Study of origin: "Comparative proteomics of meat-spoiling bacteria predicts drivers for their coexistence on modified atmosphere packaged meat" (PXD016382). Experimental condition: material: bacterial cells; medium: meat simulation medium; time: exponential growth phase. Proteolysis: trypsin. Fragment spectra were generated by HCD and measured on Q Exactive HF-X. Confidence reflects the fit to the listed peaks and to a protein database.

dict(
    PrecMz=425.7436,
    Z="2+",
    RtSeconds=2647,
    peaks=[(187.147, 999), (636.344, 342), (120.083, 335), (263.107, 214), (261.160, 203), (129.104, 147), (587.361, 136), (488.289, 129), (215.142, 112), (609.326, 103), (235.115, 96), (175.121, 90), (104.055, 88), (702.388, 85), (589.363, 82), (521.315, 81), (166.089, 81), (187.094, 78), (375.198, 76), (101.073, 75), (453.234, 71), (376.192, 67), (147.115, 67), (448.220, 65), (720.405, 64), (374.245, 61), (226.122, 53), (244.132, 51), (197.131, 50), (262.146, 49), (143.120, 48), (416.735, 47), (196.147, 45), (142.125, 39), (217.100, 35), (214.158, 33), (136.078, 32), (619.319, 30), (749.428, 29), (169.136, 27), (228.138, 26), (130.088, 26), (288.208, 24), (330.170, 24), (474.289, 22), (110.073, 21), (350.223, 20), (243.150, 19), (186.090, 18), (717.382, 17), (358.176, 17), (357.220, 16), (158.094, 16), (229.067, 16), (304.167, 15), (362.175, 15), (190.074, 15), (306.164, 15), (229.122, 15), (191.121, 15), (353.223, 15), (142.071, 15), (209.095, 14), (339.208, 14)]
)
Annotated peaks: 147.115 (y1+) | 261.160 (y2+) | 374.245 (y3+) | 521.315 (y4+) | 636.344 (y5+) | 749.428 (y6+) | 215.142 (b2+) | 330.170 (b3+) | 129.104 (y1-H2O+) | 130.088 (y1-NH3+) | 243.150 (y2-H2O+) | 244.132 (y2-NH3+) | 357.220 (y3-NH3+) | 619.319 (y5-NH3+) | 197.131 (b2-H2O+) | 187.147 (a2+) | 416.735 (prec-H2O++) | 228.138 (internal-LN) | 229.122 (internal-ID) | 263.107 (internal-DF) | 376.192 (internal-IDF) | 120.083 (imm. F)
Assignment: TIDFLNK
Chance of being right: 99%
Elemental formula: C39H63N9O12 | Calculated mass: 849.4596 Da | Backbone bonds with an ion: 6 of 6 | Source protein: Amino acid ABC transporter ATP-binding protein (artR, A0A1D2K1V2) | Protein positions: 234-240 | Species: Brochothrix thermosphacta | Precursor neutral mass: 849.473 Da | Residues whose order the peaks leave open: none